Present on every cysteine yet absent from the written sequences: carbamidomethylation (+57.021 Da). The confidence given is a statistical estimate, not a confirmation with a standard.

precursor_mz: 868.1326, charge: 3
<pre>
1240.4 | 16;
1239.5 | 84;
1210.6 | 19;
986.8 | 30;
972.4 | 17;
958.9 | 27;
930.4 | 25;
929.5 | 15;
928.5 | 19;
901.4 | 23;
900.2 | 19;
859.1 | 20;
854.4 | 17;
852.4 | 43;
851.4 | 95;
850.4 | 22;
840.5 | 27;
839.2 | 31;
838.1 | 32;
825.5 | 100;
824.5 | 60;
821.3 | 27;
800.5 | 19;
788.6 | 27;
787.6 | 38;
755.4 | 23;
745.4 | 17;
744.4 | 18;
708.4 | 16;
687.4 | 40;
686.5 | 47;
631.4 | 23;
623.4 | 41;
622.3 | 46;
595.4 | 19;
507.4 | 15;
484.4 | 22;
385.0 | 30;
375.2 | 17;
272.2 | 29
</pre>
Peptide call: ALESTELLAENSADLPKDIVAQFK (60%)
Measured neutral mass: 2601.376 Da
Labelled peaks: y15^2 at 838.1, y18^2 at 986.8, y17^2 or y8-18 at 930.4, b6 at 631.4, b5-18 at 484.4, b9 at 928.5, b7 at 744.4

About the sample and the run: The biological material was derived from Escherichia coli. Experimental condition: material: cells. enzyme=trypsin. Instrument used: LTQ Orbitrap Elite. Fragmentation used: CID. Fragment tolerance: 0.5 m/z.